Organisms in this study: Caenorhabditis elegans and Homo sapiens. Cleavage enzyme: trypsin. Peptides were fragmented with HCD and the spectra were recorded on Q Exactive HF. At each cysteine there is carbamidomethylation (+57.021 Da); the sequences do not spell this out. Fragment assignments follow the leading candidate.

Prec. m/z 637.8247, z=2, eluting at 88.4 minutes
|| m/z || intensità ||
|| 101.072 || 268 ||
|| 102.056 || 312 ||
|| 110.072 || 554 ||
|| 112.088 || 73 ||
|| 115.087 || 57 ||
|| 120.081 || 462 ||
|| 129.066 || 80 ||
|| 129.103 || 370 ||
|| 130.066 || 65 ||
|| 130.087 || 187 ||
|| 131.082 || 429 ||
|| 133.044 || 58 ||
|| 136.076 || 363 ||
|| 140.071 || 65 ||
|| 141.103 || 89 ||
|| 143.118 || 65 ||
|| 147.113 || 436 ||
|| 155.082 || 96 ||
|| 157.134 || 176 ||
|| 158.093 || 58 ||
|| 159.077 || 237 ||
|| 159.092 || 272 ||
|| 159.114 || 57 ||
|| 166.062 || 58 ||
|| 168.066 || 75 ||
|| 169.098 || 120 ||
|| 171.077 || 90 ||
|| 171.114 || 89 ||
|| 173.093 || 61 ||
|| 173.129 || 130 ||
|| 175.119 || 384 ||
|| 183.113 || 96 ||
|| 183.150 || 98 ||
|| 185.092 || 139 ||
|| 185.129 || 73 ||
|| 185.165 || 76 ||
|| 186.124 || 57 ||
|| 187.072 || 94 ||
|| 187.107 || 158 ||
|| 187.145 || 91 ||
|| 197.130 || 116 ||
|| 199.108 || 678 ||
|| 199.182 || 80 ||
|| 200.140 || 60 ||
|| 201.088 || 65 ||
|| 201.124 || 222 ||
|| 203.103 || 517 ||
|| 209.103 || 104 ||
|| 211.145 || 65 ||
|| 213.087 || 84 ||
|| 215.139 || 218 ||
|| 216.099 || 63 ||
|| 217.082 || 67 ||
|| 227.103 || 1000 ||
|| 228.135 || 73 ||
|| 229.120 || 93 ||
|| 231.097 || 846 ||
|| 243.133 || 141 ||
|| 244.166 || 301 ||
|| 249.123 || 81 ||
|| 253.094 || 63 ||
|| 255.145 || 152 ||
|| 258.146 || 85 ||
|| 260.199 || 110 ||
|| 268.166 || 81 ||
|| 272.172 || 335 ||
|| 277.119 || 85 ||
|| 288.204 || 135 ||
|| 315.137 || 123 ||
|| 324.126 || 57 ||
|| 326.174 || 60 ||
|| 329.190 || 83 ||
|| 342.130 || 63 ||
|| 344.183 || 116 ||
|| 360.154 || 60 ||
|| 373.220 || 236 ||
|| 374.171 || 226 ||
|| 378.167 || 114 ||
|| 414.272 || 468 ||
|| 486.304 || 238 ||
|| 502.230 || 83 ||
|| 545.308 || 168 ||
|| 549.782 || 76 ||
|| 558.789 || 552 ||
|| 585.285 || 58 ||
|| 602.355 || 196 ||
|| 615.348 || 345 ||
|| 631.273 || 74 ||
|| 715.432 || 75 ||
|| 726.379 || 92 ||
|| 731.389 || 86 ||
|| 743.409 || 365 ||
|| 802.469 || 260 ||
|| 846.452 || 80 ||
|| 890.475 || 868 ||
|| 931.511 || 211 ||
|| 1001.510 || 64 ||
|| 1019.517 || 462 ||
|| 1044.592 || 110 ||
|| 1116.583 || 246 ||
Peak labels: [(175.119, "y1+"), (272.172, "y2+"), (373.220, "y3+"), (486.304, "y4+"), (615.348, "y5+"), (743.409, "y6+"), (890.475, "y7+"), (1019.517, "y8+"), (558.789, "y9++"), (159.077, "b2+"), (158.093, "y1-NH3+"), (255.145, "y2-NH3+"), (726.379, "y6-NH3+"), (1001.510, "y8-H2O+"), (549.782, "y9-H2O++"), (131.082, "a2+"), (228.135, "a3+"), (374.171, "internal PEF"), (502.230, "internal PEFQ"), (631.273, "internal PEFQE"), (101.072, "immonium Q"), (102.056, "immonium E"), (112.088, "immonium R-NH3"), (120.081, "immonium F")]
Leading candidate: SAPEFQELTPR, probability 99%
Modified residues: none
Monoisotopic mass: 1273.6303 Da
Mass error: +3.6 ppm
Bond coverage: 9 of 10
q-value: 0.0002
Source protein: CX domain-containing protein (CELE_F53C3.3, Q9TXT6)
Organism: Caenorhabditis elegans
Precursor neutral mass: 1273.635 Da
Residues whose order the peaks leave open: S1-A2
Probably mixed in: TEIESISTPGLK [z=2] - y1+ 147.113, b2+ 231.097, y2+ 260.199, b3+ 344.183, y4+ 414.272, y6+ 602.355, y7+ 715.432, y8+ 802.469, y9+ 931.511, y10+ 1044.592